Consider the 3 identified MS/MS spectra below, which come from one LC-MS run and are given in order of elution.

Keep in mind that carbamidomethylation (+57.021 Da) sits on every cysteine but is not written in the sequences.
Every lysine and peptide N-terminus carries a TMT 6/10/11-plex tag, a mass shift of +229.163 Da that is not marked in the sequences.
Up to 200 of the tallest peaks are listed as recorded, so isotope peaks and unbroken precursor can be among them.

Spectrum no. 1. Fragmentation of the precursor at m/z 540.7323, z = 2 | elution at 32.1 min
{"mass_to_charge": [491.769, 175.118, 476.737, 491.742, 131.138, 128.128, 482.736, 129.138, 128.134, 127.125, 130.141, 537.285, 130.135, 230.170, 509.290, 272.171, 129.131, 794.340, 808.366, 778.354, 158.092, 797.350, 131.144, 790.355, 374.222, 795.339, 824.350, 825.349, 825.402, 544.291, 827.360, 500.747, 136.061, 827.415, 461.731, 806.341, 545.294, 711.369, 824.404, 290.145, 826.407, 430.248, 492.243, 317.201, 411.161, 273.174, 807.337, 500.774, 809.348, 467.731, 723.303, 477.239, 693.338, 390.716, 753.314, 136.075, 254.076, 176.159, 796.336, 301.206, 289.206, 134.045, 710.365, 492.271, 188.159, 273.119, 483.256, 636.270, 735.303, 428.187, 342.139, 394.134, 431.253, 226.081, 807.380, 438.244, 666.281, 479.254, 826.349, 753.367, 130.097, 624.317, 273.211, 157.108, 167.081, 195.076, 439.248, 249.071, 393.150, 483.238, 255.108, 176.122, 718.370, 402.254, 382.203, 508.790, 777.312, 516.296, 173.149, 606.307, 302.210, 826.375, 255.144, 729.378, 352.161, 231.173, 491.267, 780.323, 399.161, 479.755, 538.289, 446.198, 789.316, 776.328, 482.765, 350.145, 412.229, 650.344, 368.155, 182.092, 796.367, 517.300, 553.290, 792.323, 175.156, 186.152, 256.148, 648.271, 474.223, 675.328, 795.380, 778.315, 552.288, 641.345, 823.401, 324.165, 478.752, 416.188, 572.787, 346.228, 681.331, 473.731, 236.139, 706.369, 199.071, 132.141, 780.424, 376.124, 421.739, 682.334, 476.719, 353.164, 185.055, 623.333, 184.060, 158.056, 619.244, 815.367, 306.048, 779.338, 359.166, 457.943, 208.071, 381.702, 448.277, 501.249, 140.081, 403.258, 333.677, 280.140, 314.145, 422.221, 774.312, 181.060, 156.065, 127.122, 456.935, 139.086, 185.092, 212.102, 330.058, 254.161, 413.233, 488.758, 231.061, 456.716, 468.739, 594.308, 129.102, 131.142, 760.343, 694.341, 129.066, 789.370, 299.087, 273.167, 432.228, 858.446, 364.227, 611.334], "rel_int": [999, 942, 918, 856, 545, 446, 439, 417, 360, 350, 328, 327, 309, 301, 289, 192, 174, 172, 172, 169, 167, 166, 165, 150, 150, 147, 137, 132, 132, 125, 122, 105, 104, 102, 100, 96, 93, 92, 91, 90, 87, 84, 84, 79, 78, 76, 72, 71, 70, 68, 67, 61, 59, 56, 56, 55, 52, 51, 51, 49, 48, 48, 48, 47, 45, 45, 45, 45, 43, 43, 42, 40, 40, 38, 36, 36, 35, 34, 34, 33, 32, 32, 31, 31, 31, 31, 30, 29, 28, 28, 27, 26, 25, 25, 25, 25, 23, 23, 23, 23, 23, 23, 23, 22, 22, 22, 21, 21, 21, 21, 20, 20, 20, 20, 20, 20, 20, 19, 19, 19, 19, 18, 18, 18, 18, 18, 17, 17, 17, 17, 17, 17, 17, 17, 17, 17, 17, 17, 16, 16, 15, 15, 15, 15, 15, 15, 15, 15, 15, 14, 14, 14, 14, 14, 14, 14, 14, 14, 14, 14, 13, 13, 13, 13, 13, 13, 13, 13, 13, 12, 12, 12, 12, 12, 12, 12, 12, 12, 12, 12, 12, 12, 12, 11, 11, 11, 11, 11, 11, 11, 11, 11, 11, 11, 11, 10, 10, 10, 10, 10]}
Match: SGYSS(+79.97)DR
How sure: high
Could also be: SGYS(+79.97)SDR - very low
Intensity explained: 46%; Organism: Homo sapiens; Order not fixed by the main ion series: none
Peak annotations for the first candidate: 127.122 reporter ion, 127.125 reporter ion, 128.128 reporter ion, 128.134 reporter ion, 129.131 reporter ion, 129.138 reporter ion, 130.135 reporter ion, 130.141 reporter ion, 131.138 reporter ion, 131.142 reporter ion, 131.144 reporter ion, 132.141 reporter ion iso1, 136.075 imm. Y, 157.108 y1-18, 158.092 y1-17, 175.118 y1, 176.122 y1 iso1, 230.170 cleaved tag, 231.173 cleaved tag iso1, 273.119 y2-17, 289.206 a1, 290.145 y2, 317.201 b1, 346.228 a2, 359.166 y3-98, 374.222 b2, 446.198 y4-98, 491.742 p-98^2, 492.243 p-98^2 iso1, 509.290 a3, 537.285 b3, 538.289 b3 iso1, 606.307 b4-18, 624.317 b4, 666.281 y6-98, 693.338 b5-98, 694.341 b5-98 iso1, 808.366 b6-98

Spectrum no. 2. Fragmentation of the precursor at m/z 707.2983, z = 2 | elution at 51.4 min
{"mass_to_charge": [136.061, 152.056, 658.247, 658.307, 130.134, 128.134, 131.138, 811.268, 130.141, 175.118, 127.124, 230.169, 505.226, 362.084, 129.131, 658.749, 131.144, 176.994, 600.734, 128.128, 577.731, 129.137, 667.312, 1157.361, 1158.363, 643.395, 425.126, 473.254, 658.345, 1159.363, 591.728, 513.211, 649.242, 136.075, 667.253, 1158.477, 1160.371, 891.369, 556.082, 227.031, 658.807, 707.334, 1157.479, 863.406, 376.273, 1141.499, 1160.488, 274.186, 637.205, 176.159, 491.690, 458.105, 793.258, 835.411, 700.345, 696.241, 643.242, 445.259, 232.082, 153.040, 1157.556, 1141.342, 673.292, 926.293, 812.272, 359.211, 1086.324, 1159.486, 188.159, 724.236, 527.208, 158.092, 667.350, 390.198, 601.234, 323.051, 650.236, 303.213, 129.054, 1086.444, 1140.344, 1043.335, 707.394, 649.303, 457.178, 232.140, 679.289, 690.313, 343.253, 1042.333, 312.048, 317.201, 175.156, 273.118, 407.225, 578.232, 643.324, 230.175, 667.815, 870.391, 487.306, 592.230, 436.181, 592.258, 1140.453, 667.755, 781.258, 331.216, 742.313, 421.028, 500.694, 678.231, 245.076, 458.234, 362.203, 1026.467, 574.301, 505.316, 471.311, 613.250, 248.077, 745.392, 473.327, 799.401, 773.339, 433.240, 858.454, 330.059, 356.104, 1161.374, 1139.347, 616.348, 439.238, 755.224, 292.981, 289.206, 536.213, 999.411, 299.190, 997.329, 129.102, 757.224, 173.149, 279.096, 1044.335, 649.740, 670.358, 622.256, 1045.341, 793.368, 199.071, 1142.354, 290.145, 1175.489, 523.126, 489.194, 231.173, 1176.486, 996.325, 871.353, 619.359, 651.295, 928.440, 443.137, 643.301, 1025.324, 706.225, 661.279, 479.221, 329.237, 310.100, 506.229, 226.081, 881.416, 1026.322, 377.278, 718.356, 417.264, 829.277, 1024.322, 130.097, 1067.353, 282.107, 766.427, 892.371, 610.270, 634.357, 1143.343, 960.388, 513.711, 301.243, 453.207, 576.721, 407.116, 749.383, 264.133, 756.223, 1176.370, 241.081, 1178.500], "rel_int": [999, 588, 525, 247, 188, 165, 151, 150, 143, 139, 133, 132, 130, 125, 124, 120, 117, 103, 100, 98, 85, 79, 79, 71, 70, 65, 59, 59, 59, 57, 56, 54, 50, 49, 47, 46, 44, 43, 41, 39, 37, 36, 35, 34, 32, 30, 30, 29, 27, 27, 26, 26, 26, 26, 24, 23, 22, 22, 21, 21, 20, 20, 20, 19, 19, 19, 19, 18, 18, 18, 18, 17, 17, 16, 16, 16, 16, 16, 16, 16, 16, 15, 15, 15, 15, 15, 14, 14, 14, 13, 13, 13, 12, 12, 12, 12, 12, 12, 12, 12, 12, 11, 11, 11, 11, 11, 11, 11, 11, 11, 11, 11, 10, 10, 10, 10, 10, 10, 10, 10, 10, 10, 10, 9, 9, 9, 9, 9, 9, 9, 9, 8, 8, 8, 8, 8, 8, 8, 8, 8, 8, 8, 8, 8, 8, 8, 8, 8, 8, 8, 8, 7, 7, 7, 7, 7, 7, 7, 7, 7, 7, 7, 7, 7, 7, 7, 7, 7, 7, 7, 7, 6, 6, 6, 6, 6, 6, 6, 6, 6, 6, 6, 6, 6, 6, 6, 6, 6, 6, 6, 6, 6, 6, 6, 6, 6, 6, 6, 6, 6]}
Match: SQES(+79.97)GYYDR
How sure: high
Intensity explained: 27%; Organism: Homo sapiens; Order not fixed by the main ion series: G5-Y6
Peak annotations: 127.124 reporter ion, 128.128 reporter ion, 128.134 reporter ion, 129.131 reporter ion, 129.137 reporter ion, 130.134 reporter ion, 130.141 reporter ion, 131.138 reporter ion, 131.144 reporter ion, 136.075 imm. Y, 158.092 y1-17, 175.118 y1, 230.169 cleaved tag, 231.173 cleaved tag iso1, 273.118 y2-17, 289.206 a1, 290.145 y2, 317.201 b1, 417.264 a2, 436.181 y3-17, 445.259 b2, 453.207 y3, 574.301 b3, 643.324 b4-98, 658.307 p-98^2, 658.807 p-98^2 iso1, 673.292 y5, 700.345 b5-98, 742.313 y6-98, 863.406 b6-98, 871.353 y7-98, 999.411 y8-98, 1026.467 b7-98, 1141.499 b8-98

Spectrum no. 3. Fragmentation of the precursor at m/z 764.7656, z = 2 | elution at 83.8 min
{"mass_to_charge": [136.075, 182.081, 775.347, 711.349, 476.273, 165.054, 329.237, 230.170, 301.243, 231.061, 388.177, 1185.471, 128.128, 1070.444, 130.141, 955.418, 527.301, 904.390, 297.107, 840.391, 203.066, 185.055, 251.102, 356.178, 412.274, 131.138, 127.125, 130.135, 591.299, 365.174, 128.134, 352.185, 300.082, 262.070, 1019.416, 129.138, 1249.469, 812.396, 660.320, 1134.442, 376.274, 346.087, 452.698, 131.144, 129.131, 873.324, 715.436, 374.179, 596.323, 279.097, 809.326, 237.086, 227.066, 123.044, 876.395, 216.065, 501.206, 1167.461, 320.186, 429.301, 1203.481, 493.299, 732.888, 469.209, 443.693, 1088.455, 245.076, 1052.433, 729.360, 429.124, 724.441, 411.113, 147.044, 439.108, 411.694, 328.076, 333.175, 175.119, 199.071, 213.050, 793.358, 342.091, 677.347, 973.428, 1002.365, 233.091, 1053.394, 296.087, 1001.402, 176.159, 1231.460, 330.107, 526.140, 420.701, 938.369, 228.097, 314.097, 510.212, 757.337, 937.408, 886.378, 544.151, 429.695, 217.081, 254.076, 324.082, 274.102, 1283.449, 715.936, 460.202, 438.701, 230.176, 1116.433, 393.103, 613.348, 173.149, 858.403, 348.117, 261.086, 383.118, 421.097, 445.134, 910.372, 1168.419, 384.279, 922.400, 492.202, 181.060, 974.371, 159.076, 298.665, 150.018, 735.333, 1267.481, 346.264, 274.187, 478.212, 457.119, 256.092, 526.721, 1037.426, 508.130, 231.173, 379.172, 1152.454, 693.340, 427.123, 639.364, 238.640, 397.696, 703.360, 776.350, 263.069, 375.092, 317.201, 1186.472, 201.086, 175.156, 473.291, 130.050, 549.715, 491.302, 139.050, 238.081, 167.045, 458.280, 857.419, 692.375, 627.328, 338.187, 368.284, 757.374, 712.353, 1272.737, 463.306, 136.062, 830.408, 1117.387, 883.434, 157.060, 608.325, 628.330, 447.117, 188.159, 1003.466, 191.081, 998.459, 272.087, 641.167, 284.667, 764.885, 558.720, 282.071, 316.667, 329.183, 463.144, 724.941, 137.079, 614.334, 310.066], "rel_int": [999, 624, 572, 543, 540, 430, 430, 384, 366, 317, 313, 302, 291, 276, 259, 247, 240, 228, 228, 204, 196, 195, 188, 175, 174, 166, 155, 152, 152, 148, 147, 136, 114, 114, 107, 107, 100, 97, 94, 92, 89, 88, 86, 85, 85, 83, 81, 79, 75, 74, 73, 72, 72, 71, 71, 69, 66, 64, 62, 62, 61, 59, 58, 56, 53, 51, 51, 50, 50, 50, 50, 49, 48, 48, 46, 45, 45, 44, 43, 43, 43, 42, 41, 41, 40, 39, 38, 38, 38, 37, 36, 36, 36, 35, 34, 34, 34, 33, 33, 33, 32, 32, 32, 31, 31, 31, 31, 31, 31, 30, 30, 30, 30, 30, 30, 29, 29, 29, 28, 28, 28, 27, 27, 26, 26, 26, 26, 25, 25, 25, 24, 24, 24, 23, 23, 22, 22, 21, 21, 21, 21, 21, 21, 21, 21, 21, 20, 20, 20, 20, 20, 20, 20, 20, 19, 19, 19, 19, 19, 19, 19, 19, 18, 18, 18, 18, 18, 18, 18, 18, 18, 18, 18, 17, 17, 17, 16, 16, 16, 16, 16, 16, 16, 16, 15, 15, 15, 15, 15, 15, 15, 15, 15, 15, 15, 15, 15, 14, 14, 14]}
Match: VM(+15.99)DS(+79.97)DEDDDY
How sure: high
Intensity explained: 46%; Organism: Homo sapiens; Order not fixed by the main ion series: S4-D5
Peak annotations: 127.125 reporter ion, 128.128 reporter ion, 128.134 reporter ion, 129.131 reporter ion, 129.138 reporter ion, 130.135 reporter ion, 130.141 reporter ion, 131.138 reporter ion, 131.144 reporter ion, 136.075 imm. Y, 137.079 imm. Y iso1, 182.081 y1, 230.170 cleaved tag, 231.173 cleaved tag iso1, 279.097 y2-18, 297.107 y2, 301.243 a1, 329.237 b1, 346.087 int. DDD, 412.274 b2-64, 476.273 b2, 527.301 b3-64, 591.299 b3, 660.320 b4-98, 775.347 b5-98, 776.350 b5-98 iso1, 809.326 b5-64, 873.324 b5, 904.390 b6-98, 938.369 b6-64, 974.371 a6, 1002.365 b6, 1019.416 b7-98, 1053.394 b7-64, 1117.387 b7, 1134.442 b8-98, 1168.419 b8-64, 1249.469 b9-98, 1283.449 b9-64

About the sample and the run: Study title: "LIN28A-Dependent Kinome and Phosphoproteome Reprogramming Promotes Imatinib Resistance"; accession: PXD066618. The sample analysed here came from Homo sapiens. SP3 cleanup, LysC/trypsin digestion, TMT-11plex labelling with pervanadate-treated pTyr booster channel; SH2-superbinder pTyr enrichment then Ti4+-IMAC pSer/pThr enrichment; high-pH reversed-phase fractionation; nanoLC C18 on a Q Exactive Plus in DDA mode. Sample conditions: material: cells; medium: IMDM with GlutaMAX and 10% fetal bovine serum; extract: pSer/pThr phosphopeptides (Ti4+-IMAC). Proteolytic enzyme: trypsin. Tandem mass spectra were obtained on Q Exactive Plus by means of HCD fragmentation.